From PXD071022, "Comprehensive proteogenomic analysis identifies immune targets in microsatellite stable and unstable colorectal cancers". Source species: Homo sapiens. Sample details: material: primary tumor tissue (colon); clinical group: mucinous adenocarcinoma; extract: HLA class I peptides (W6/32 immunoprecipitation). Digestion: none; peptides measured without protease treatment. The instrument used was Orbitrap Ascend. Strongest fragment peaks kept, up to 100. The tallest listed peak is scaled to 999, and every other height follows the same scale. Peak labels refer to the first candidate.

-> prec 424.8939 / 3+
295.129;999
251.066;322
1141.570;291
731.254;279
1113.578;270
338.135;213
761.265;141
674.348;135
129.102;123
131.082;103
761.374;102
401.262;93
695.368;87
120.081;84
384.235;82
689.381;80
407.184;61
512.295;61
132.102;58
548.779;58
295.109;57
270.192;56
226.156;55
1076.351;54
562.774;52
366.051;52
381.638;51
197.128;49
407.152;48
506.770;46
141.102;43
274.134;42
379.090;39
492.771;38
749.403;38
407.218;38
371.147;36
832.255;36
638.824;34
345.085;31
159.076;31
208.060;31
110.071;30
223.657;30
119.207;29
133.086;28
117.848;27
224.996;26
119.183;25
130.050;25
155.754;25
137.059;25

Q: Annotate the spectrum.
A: 132.102 [y1+ +L], 674.348 [y5+], 761.374 [y6+ +S], 270.192 [b2+ +RL], 384.235 [b3+ +N], 512.295 [b4+ +Q], 506.770 [b8++], 1141.570 [b9+ +E], 562.774 [b9-NH3++], 1113.578 [a9+]

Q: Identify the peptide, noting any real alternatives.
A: RLNQSQREEL
Match probability: 0.99

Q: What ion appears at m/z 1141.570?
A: m/z 1141.570, ion b9+, the first 9 residues (RLNQSQREE), charge 1+.

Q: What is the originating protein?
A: Pre-mRNA-processing-splicing factor 8 (PRPF8, Q6P2Q9), residues 855 to 864.